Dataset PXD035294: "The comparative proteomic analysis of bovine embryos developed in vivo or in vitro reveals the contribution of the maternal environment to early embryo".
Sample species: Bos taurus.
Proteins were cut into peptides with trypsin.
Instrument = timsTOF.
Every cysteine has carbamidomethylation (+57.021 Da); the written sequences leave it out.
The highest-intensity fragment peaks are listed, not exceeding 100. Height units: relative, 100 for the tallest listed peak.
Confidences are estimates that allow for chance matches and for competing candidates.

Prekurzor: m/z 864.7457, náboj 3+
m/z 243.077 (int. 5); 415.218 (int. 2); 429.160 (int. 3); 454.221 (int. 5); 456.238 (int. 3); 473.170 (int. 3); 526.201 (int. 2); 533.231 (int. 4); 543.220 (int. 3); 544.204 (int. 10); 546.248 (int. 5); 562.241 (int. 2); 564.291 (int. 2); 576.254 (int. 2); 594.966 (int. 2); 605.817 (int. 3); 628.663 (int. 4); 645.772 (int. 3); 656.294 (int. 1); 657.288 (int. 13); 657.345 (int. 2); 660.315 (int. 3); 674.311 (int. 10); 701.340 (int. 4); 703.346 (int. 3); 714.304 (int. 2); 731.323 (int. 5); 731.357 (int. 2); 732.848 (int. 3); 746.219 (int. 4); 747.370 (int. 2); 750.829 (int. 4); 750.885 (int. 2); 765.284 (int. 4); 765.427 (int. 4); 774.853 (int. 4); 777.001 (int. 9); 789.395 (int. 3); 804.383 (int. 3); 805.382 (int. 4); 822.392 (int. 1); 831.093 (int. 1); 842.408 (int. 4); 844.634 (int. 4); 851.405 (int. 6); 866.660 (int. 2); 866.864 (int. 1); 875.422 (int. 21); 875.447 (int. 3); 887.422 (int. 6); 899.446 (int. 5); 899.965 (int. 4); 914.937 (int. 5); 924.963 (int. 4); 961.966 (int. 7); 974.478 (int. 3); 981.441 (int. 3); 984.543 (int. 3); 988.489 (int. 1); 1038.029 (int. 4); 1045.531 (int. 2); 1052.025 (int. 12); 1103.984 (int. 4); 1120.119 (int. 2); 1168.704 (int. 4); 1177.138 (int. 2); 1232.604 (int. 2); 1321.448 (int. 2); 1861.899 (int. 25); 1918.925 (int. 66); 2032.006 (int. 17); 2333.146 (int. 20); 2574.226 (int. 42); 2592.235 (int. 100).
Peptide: QMTEALGPSTIRDM(ox)AVAGPEM(ox)QVK
Match probability: 0.90
Calculated monoisotopic mass: 2591.2393 Da; Bond coverage: 11 of 23; Neutral mass: 2591.215 Da; Stretches of unproven order: T3-E4, P8-M14, P19-K24
Ion assignments:
* 747.370 = y6
* 804.383 = y7
* 875.422 = y8
* 974.478 = y9
* 1045.531 = y10
* 1861.899 = y17
* 1918.925 = y18
* 2032.006 = y19
* 1052.025 = y20²⁺
* 2333.146 = y22
* 1232.604 = y23²⁺
* 674.311 = b6
* 731.323 = b7
* 645.772 = y12-NH3²⁺
* 243.077 = b2-NH3
* 473.170 = b4-NH3
* 543.220 = b5-H2O
* 544.204 = b5-NH3
* 656.294 = b6-H2O
* 657.288 = b6-NH3
* 714.304 = b7-NH3
* 914.937 = b18-NH3²⁺
* 2592.235 = p
* 415.218 = internal TEAL